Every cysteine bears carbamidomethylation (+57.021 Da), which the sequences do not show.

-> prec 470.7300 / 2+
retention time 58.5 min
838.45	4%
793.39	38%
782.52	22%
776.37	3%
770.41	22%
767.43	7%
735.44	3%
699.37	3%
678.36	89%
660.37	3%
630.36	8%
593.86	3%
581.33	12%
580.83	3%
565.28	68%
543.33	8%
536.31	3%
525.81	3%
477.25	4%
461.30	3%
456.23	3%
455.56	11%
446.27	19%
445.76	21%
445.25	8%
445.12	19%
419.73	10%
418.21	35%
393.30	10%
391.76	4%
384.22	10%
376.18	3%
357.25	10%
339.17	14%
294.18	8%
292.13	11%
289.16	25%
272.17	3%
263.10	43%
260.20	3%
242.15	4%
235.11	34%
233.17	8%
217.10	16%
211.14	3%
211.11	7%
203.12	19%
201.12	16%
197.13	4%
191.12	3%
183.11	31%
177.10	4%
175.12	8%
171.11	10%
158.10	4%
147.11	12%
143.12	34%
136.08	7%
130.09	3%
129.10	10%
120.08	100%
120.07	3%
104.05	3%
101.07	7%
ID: FDLFENR [secure, 99%]
Elemental formula: C43H61N11O13
Matched intensity: 48%
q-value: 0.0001
Protein match: Heat shock protein HSP 90-alpha (HSP90AA1, P07900)
Protein positions: 349-355
Protein's organism: Homo sapiens
Neutral mass: 939.445 Da
Order taken from the database: none
What each peak is:
- 120.08: immonium F
- 678.36: y5
- 565.28: y4
- 263.10: b2
- 793.39: y6
- 418.21: y3
- 235.11: a2
- 289.16: y2
- 175.12: y1
- 776.37: y6-NH3
- 376.18: b3

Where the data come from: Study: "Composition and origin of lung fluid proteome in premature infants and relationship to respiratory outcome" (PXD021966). Material from Homo sapiens was analysed. Recorded for this sample: material: tracheal aspirate; clinical group: intubated premature infant with lung injury. enzyme=trypsin. Spectra were recorded on Q Exactive using HCD fragmentation.